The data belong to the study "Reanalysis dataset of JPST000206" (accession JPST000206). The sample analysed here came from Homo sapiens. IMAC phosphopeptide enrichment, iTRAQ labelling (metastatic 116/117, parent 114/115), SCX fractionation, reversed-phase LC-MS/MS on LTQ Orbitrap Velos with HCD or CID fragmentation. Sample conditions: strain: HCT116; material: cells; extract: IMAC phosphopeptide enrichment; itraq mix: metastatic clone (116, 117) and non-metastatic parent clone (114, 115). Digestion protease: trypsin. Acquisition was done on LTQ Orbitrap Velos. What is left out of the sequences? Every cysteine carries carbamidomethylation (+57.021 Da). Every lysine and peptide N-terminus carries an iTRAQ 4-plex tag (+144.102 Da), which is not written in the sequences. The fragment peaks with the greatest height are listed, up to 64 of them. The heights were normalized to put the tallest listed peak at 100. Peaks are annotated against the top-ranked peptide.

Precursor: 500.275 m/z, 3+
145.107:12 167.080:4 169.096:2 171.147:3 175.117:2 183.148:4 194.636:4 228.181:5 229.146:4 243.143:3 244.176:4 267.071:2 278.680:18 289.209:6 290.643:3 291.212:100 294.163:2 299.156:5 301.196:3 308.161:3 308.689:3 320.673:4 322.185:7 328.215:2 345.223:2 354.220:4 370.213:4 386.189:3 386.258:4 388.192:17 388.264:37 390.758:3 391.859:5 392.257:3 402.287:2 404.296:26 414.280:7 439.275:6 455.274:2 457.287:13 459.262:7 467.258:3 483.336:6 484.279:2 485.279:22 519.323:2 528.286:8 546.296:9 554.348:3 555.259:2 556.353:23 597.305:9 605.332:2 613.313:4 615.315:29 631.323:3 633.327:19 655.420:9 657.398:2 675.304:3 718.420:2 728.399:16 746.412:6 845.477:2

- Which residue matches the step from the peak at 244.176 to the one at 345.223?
  gap=101.047; residue=threonine (T); residue mass=101.048

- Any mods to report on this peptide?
  Yes (phosphorylation on S9).

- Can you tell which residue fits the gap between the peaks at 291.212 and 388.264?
  The residue matching the gap of 97.052 is proline (P), residue mass 97.053.

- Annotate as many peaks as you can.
  whole tag 145.107, y2++ 194.636, y3-H3PO4++ 229.146, b1+ 244.176, internal-VS[Phospho] 267.071, y4-H3PO4++ 278.680, y1+ 291.212, y5-H3PO4++ 328.215, b2+ 345.223, y2+ 388.264, y3-H3PO4+ 457.287, b3+ 459.262, b4-H2O+ 528.286, b4+ 546.296, y3+ 555.259, y4-H3PO4+ 556.353, a5+ 605.332, b5-H2O+ 615.315, b5+ 633.327, y5-H3PO4+ 655.420, a6+ 718.420, b6-H2O+ 728.399, b6+ 746.412, b7+ 845.477

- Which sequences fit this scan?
  - VTNSSIVVS[Phospho]PK - 0.99